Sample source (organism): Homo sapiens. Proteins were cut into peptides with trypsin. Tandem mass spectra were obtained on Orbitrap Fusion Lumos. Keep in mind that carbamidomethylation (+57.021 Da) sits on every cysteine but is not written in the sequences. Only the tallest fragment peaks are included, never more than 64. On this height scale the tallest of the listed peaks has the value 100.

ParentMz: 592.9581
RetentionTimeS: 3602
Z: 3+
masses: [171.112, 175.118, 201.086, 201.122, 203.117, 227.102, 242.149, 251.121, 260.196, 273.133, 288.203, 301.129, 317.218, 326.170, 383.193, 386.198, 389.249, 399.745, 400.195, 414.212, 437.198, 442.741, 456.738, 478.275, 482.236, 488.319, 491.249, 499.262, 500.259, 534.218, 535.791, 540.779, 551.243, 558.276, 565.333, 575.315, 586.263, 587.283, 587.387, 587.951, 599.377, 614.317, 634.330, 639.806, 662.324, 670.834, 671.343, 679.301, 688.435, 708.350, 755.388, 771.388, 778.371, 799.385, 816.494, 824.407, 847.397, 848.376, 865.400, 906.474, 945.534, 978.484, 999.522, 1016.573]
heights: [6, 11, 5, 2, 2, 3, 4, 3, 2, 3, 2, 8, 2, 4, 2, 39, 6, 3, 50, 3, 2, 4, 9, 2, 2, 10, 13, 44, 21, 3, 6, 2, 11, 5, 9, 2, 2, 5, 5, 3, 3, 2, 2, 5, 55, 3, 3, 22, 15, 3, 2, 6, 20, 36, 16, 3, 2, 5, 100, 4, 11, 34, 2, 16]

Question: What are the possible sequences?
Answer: NRLDYHISVQNMMR (99%)

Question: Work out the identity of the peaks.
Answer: y1 at 175.12, int IS at 201.12, int YH-CO at 273.13, int YH at 301.13, b6++ at 400.20, int YHI at 414.21, y3 at 437.20, b7++ at 456.74, b4-NH3 at 482.24, b8-H2O++ at 491.25, b4 at 499.26, y4-NH3 at 534.22, b9-H2O++ at 540.78, y4 at 551.24, y9++ at 558.28, p-NH3+++ at 587.28, a5 at 634.33, y10++ at 639.81, b5 at 662.32, b11++ at 670.83, y5 at 679.30, a6 at 771.39, y6 at 778.37, b6 at 799.39, y7-H2O at 847.40, y7-NH3 at 848.38, y7 at 865.40, y8 at 978.48

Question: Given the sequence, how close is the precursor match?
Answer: The calculated value is m/z 592.9593, and the resulting error is -2.0 ppm.

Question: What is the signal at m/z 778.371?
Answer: For m/z 778.371, the assignment is y6: the last 6 residues (VQNMMR), charge 1+.